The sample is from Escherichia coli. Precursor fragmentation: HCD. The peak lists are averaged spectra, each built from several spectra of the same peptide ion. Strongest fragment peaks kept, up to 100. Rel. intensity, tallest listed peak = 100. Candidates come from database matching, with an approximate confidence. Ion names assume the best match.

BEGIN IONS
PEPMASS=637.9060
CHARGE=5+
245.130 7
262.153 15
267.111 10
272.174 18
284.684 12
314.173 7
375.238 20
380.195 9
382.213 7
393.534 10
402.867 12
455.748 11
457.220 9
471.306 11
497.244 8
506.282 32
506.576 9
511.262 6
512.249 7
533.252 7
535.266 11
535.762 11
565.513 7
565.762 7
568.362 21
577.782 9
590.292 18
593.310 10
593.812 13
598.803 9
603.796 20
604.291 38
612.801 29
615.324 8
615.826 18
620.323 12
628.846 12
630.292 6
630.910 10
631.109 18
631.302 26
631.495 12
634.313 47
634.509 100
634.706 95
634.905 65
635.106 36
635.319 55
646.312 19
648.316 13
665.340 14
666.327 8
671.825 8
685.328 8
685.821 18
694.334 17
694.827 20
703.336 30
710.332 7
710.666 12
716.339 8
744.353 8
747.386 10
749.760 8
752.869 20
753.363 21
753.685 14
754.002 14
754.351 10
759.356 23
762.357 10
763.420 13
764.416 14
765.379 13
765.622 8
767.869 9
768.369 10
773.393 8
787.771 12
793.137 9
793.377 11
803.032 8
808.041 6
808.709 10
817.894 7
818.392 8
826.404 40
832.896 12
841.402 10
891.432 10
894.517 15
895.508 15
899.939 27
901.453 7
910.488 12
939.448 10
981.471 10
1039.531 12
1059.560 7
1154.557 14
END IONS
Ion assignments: y2 +SR 262.153, y3 +I 375.238, y4 +M 506.282, y5 +E 635.319, y6 +K 763.420, y7 +F 910.488, y7^2 455.748, y8 +E 1039.531, y9 +D 1154.557, y9^2 577.782, y10^2 +H 646.312, y11^2 +N 703.336, y12^2 +V 752.869, y13^2 +F 826.404, y14^2 +F 899.939, y15^2 +Y 981.471, y18^3 +GEH 762.357, y19^3 +H 808.041, b6 665.340, b7 +V 764.416, b11^2 612.801, b12^2 +Y 694.334, b13^2 +F 767.869, b13^3 512.249, b14^2 +F 841.402, b18^3 716.339, b19^3 +E 759.356, y2-17 245.130, y8-18^2 511.262, y11-17^2 694.827, y12-17^2 744.353, y13-17^2 817.894, y14-17^2 891.432, b6-17 648.316, b7-17 747.386, b10-18^2 535.266, b10-17^2 535.762, b11-18^2 603.796, b11-17^2 604.291, b12-18^2 685.328, b12-17^2 685.821, b14-17^2 832.896, b16-17^2 939.448, precursor-18^5 634.313, precursor-17^5 634.509, internal EH 267.111, precursor-17^5 iso1 634.706, precursor-17^5 iso2 634.905, precursor-17^5 iso3 635.106, y12^2 iso1 753.363, b13^2 iso1 768.369, y13-17^2 iso1 818.392
Potential peptides:
1. QPRPGEVHGEHYFFVNHDEFKEMISR: 0.99
Formula: C143H205N41O41S
Calculated monoisotopic mass: 3184.4937 Da
Matched intensity: 67%
Cleavages seen: 17 of 25
Species: Escherichia coli
Stretches of unproven order: Q1-E6, G9-H11, S25-R26